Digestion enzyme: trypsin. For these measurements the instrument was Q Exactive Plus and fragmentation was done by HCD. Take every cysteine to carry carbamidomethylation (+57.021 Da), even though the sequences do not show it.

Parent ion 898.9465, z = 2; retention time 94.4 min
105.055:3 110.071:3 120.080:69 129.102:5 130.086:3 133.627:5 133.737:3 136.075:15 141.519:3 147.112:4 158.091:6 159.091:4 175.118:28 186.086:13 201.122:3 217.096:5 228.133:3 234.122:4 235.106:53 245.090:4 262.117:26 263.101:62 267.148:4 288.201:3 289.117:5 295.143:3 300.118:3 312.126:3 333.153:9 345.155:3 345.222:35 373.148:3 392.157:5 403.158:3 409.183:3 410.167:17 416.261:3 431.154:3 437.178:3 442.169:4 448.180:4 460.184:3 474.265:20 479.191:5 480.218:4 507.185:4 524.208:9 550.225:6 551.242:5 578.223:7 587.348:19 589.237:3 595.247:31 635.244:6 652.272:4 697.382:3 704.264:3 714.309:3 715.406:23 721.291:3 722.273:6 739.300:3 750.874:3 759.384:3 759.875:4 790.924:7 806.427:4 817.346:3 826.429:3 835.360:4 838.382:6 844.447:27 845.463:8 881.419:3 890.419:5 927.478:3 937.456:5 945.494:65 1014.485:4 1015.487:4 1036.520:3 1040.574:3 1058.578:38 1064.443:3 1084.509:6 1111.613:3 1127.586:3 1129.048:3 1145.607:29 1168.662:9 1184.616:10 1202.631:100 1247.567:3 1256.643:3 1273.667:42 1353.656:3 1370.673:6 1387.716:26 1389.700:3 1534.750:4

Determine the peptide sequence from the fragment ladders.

The 2+ precursor at m/z 898.9465 corresponds to a neutral mass of 1795.878 Da.

y ladder, starting at 19.018 for water plus a proton, read from the C-terminus:
y1 175.118: +156.100 = R
y2 288.201: +113.083 = L/I
y3 345.222: +57.021 = G
y4 474.265: +129.043 = E
y5 587.348: +113.083 = L/I
y6 715.406: +128.058 = Q
y7 844.447: +129.041 = E
y8 945.494: +101.047 = T
y9 1058.578: +113.084 = L/I
y10 1145.607: +87.029 = S
y11 1202.631: +57.024 = G
y12 1273.667: +71.036 = A
y13 1387.716: +114.049 = N
Subtracting the last y ion from MH+: 409.17 = a gap of unknown composition

With a proton (1.007) as the starting point, the b ladder from the N-terminus reads:
b2 263.101: +262.094 = a gap that could be D + F, or M + M
b3 410.167: +147.066 = F
b4 524.208: +114.041 = N
b5 595.247: +71.039 = A
b6 652.272: +57.025 = G
b7 739.300: +87.028 = S

Combined: <262.094>FNAGSLTEQLEGLR. These steps give only the mass of each gap. Any L could be I.

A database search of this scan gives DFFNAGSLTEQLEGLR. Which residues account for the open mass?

262.094 Da is DF, whose residues add up to 262.095.
Total: 1795.874 Da calculated, 1795.878 Da from the precursor.

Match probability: 99%
Fragment ions:
| m/z | ion |
|---|---|
| 175.118 | y1 |
| 288.201 | y2 |
| 345.222 | y3 |
| 474.265 | y4 |
| 587.348 | y5 |
| 715.406 | y6 |
| 844.447 | y7 |
| 945.494 | y8 |
| 1058.578 | y9 |
| 1145.607 | y10 |
| 1202.631 | y11 |
| 1273.667 | y12 |
| 1387.716 | y13 |
| 263.101 | b2 |
| 410.167 | b3 |
| 524.208 | b4 |
| 595.247 | b5 |
| 652.272 | b6 |
| 739.300 | b7 |
| 158.091 | y1-NH3 |
| 927.478 | y8-H2O |
| 1040.574 | y9-H2O |
| 1184.616 | y11-H2O |
| 1256.643 | y12-NH3 |
| 1370.673 | y13-NH3 |
| 759.384 | y14-NH3++ |
| 245.090 | b2-H2O |
| 392.157 | b3-H2O |
| 507.185 | b4-NH3 |
| 578.223 | b5-NH3 |
| 635.244 | b6-NH3 |
| 721.291 | b7-H2O |
| 722.273 | b7-NH3 |
| 835.360 | b8-NH3 |
| 235.106 | a2 |
| 890.419 | p-NH3++ |
| 186.086 | internal NA |
| 201.122 | internal SL |
| 234.122 | internal FN-CO |
| 262.117 | internal FN |
| 267.148 | internal FF-CO |
| 295.143 | internal FF |
| 333.153 | internal FNA |
| 409.183 | internal FFN |
| 480.218 | internal FFNA |
| 120.080 | F immonium |